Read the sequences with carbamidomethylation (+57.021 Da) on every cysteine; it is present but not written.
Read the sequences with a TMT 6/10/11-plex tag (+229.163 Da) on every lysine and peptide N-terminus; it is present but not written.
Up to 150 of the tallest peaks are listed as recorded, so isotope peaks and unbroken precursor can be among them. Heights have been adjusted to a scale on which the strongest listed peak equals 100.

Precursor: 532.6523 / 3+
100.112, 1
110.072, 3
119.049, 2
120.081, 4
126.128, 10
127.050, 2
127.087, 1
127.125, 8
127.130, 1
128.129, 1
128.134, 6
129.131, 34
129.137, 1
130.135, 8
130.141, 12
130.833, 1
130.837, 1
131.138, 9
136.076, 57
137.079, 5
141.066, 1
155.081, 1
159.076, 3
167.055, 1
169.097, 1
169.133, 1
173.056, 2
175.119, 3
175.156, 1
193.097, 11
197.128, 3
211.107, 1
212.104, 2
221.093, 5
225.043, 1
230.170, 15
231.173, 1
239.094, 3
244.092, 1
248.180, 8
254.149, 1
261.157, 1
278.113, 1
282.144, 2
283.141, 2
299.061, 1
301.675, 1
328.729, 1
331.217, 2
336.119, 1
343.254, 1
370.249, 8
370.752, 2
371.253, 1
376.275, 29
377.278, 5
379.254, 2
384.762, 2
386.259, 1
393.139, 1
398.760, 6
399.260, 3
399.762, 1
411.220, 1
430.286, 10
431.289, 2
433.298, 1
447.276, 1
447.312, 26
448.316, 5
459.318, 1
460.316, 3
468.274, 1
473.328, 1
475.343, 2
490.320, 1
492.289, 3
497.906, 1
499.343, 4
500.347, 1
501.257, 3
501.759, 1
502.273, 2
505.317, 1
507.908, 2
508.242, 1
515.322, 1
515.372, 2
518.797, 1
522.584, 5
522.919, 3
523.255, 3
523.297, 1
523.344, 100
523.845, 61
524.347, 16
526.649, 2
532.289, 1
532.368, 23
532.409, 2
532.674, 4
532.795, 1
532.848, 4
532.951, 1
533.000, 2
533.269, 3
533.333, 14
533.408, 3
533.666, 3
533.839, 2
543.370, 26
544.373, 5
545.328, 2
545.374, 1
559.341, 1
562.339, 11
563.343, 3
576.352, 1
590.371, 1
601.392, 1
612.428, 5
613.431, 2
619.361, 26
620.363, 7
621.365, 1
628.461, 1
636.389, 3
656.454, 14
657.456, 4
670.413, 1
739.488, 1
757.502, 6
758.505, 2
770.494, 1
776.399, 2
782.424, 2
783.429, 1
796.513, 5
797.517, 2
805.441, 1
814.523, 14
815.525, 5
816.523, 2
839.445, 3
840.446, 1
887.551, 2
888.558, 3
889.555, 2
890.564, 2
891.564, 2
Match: TVLLTGYGDAK
ID confidence: confident
Modified residues: only the fixed ones; Theoretical neutral mass: 1594.9336 Da; Error: +0.9 ppm; Matched intensity: 51%; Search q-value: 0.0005; Precursor neutral mass: 1594.935 Da
Assignments:
| m/z | ion |
|---|---|
| 136.076 | imm Y |
| 129.131 | reporter ion |
| 376.275 | y(1) |
| 447.312 | y(2) |
| 619.361 | y(4) |
| 543.370 | b(3) |
| 230.170 | intact tag |
| 656.454 | b(4) |
| 814.523 | b(6) |
| 130.141 | reporter ion |
| 562.339 | y(3) |
| 193.097 | internal GY-CO |
| 126.128 | reporter ion |
| 430.286 | b(2) |
| 131.138 | reporter ion |
| 127.125 | reporter ion |
| 130.135 | reporter ion |
| 620.363 | y(4) isotope |
| 757.502 | b(5) |
| 128.134 | reporter ion |
| 544.373 | b(3) isotope |
| 448.316 | y(2) isotope |
| 815.525 | b(6) isotope |
| 796.513 | b(6)-H2O |
| 221.093 | internal GY |
| 377.278 | y(1) isotope |
| 137.079 | imm Y isotope |
| 657.456 | b(4) isotope |
| 839.445 | y(6) |
| 563.343 | y(3) isotope |
| 159.076 | internal TG |
| 782.424 | y(5) |
| 758.505 | b(5) isotope |
| 431.289 | b(2) isotope |
| 526.649 | precursor-H2O+++ |
| 173.056 | internal GD |
| 331.217 | b(1) |
| 816.523 | b(6) 2nd isotope |
| 515.372 | a(3) |
| 797.517 | b(6)-H2O isotope |
| 336.119 | internal YGD |
| 141.066 | internal TG-H2O |
| 278.113 | internal GYG |
| 231.173 | intact tag isotope |
| 129.137 | reporter ion |
| 628.461 | a(4) |
| 783.429 | y(5) isotope |
| 545.374 | b(3) 2nd isotope |
| 840.446 | y(6) isotope |
| 393.139 | internal GYGD |
| 244.092 | internal GDA |
| 128.129 | reporter ion |
| 127.130 | reporter ion |
| 621.365 | y(4) 2nd isotope |
| 739.488 | b(5)-H2O |
| 411.220 | y(6)-H2O++ |

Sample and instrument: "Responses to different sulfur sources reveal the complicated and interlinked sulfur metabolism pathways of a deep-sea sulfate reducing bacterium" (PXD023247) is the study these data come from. Organism: Oceanidesulfovibrio marinus. Recorded for this sample: run type: fraction series; strain: CS1; material: cells. Protein cleavage by trypsin. Spectra from Q Exactive Plus, fragmentation method HCD.